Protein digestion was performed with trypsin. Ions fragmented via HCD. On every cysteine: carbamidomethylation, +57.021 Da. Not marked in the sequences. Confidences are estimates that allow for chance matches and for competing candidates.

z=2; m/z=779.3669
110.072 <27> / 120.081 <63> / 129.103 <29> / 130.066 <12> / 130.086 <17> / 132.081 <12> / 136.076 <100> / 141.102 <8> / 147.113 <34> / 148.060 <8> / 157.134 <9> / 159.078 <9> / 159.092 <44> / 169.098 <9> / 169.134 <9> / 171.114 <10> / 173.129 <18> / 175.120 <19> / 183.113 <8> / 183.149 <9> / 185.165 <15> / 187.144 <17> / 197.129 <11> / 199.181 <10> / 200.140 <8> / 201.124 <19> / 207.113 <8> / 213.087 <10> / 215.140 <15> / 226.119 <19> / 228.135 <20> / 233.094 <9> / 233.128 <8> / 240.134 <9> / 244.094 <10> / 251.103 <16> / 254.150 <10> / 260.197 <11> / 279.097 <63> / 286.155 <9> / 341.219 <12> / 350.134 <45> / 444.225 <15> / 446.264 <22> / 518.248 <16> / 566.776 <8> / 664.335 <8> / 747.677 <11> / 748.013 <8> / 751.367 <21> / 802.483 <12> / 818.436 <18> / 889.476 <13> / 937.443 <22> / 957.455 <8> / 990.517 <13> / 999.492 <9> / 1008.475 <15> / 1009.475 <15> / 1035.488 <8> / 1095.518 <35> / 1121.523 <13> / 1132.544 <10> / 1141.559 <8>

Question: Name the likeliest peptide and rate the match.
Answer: YDALSAWSSMGLEK
Match probability: 0.98

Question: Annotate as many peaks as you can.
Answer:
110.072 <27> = unassigned / 120.081 <63> = unassigned / 129.103 <29> = y1-H2O / 130.066 <12> = unassigned / 130.086 <17> = y1-NH3 / 132.081 <12> = unassigned / 136.076 <100> = imm. Y / 141.102 <8> = unassigned / 147.113 <34> = y1 / 148.060 <8> = unassigned / 157.134 <9> = unassigned / 159.078 <9> = unassigned / 159.092 <44> = imm. W / 169.098 <9> = unassigned / 169.134 <9> = unassigned / 171.114 <10> = unassigned / 173.129 <18> = unassigned / 175.120 <19> = unassigned / 183.113 <8> = unassigned / 183.149 <9> = unassigned / 185.165 <15> = unassigned / 187.144 <17> = unassigned / 197.129 <11> = unassigned / 199.181 <10> = unassigned / 200.140 <8> = unassigned / 201.124 <19> = unassigned / 207.113 <8> = unassigned / 213.087 <10> = unassigned / 215.140 <15> = unassigned / 226.119 <19> = unassigned / 228.135 <20> = unassigned / 233.094 <9> = unassigned / 233.128 <8> = unassigned / 240.134 <9> = unassigned / 244.094 <10> = unassigned / 251.103 <16> = a2 / 254.150 <10> = unassigned / 260.197 <11> = unassigned / 279.097 <63> = b2 / 286.155 <9> = unassigned / 341.219 <12> = unassigned / 350.134 <45> = b3 / 444.225 <15> = unassigned / 446.264 <22> = y4 / 518.248 <16> = unassigned / 566.776 <8> = unassigned / 664.335 <8> = y6 / 747.677 <11> = unassigned / 748.013 <8> = unassigned / 751.367 <21> = y7 / 802.483 <12> = unassigned / 818.436 <18> = unassigned / 889.476 <13> = unassigned / 937.443 <22> = y8 / 957.455 <8> = unassigned / 990.517 <13> = unassigned / 999.492 <9> = unassigned / 1008.475 <15> = y9 / 1009.475 <15> = y9 isotope / 1035.488 <8> = unassigned / 1095.518 <35> = y10 / 1121.523 <13> = unassigned / 1132.544 <10> = unassigned / 1141.559 <8> = unassigned

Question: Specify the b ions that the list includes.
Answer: b2 and b3.

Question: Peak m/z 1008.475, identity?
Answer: That peak, m/z 1008.475, is y9: the last 9 residues (AWSSMGLEK), charge 1+.

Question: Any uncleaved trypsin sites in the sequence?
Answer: Count: 0.

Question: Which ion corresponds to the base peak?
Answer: The annotation at m/z 136.076 is imm. Y, which stands for the immonium ion of tyrosine.